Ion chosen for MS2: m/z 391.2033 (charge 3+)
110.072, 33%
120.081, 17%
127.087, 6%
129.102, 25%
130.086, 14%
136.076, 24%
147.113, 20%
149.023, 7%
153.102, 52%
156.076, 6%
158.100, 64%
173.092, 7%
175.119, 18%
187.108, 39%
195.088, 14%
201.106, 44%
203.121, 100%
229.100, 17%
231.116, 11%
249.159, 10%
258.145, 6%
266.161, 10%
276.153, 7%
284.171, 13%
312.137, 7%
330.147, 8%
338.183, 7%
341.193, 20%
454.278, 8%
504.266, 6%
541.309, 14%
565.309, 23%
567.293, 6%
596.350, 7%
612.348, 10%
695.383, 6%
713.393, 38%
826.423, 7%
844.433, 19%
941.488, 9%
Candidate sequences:
  MVPMTASLGHK: confident
Mods: none
Calculated mass: 1170.5889 Da
Precursor error: -0.7 ppm
Intensity explained: 61%
Cleavages seen: 9 of 10
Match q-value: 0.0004
Protein's organism: Spodoptera frugiperda
Observed mass: 1170.588 Da
Identified fragments: 203.121: a2, 201.106: int. PM-CO, 713.393: y7, 110.072: imm H, 129.102: y1-H2O, 147.113: y1, 341.193: y3, 844.433: y8, 229.100: int. PM, 130.086: y1-NH3, 541.309: y5, 195.088: int. GH, 284.171: y2, 231.116: b2, 612.348: y6, 266.161: y2-H2O, 941.488: y9, 330.147: int. PMT, 454.278: y4, 312.137: int. PMT-H2O, 173.092: int. TA, 826.423: y8-H2O, 258.145: int. SLG, 695.383: y7-H2O

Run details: Organisms in this study: Spodoptera frugiperda and Trichoplusia ni. Experimental condition: strain: Sf21; material: cells; extract: tryptic peptides, high pH reversed-phase prefractionated; method: MaxQuant Andromeda peak list, HCD FTMS. The sample was digested using trypsin. Processing: isotope clusters collapsed and converted to charge 1; other peaks left as measured.